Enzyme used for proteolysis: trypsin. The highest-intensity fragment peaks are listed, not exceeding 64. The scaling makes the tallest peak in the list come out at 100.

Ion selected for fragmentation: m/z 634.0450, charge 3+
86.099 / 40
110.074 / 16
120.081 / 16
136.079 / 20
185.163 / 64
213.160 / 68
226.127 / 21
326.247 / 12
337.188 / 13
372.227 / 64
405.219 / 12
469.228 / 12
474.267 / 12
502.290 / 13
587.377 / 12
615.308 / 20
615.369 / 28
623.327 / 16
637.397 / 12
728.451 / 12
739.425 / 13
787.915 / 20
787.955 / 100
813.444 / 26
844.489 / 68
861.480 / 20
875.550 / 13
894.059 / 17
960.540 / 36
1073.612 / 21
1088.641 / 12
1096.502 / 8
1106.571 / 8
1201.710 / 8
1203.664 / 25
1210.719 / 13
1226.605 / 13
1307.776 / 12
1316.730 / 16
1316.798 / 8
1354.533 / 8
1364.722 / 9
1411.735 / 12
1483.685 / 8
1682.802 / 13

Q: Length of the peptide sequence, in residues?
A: 17 residues in total.

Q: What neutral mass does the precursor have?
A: With 1.00728 as the proton mass, (m/z − 1.00728) × 3 = 1899.113 Da.

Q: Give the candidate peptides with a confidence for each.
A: IVLPLGPHLFVVQDPQK (confidence 99%)

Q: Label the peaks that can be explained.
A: 787.96 (y14++), 213.16 (b2+), 844.49 (y15++), 185.16 (a2+), 372.23 (y3+), 86.10 (immonium L/I), 960.54 (y8+), 615.37 (internal PLGPHL), 813.44 (y7+), 1073.61 (y9+), 615.31 (y5+), 110.07 (immonium H), 120.08 (immonium F), 739.43 (y13++), 326.25 (b3+), 1364.72 (y12+)

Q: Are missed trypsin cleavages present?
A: None.